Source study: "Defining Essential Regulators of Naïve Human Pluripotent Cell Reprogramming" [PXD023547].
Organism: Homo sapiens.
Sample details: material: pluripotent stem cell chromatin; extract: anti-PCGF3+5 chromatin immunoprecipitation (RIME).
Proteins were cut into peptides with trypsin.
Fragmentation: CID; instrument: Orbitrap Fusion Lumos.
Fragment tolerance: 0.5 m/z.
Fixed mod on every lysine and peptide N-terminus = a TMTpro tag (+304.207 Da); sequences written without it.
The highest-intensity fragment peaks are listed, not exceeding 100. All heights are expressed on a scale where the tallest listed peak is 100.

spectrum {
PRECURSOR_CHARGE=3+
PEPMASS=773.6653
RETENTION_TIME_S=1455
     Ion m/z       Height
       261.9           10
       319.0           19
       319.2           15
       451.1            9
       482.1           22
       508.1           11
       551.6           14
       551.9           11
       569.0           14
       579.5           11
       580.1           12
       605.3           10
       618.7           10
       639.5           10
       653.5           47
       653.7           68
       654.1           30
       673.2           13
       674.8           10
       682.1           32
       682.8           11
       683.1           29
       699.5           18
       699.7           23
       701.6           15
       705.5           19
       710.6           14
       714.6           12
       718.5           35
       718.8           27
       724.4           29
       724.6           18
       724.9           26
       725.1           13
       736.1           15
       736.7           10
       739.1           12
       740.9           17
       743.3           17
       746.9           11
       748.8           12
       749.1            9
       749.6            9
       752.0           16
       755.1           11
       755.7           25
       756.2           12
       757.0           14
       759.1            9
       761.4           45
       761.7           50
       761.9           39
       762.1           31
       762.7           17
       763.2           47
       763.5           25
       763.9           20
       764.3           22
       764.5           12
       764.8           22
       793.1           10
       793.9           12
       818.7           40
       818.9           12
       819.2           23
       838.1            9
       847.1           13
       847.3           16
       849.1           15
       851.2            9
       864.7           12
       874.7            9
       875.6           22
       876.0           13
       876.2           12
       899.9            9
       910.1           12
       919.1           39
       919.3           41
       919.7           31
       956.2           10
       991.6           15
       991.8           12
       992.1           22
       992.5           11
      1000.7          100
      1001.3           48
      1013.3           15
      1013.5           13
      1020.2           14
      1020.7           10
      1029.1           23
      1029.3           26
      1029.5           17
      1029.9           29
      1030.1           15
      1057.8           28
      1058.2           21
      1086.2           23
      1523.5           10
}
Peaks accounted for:
- y3, 261.9
- y4, 319.0
- y5, 482.1
- y11, 956.2
- y12, 1013.3
- b11++, 551.9
- b13++, 653.7
- b14++, 682.1
- b17++, 818.7
- b19++, 876.0
- b20++, 919.3
- b21++, 1000.7
- b22++, 1029.5
- b23++, 1058.2
Top candidate: GGSGGSHGGGSGFGGESGGSYGGGE
How sure: high
Runners-up: n/a
Mods: only the fixed ones
Monoisotopic mass: 2317.9756 Da
Mass error: -0.7 ppm
Explained intensity: 21%
Cleavages seen: 9 of 24
Protein match: Keratin, type I cytoskeletal 9 (KRT9, P35527)
Residues: 580-604
Organism: Homo sapiens
Precursor neutral mass: 2317.974 Da
Specificity: one end was not made by the enzyme
Order not shown by the fragments: G1-S11, G12-F13, G15-S17, G24-E25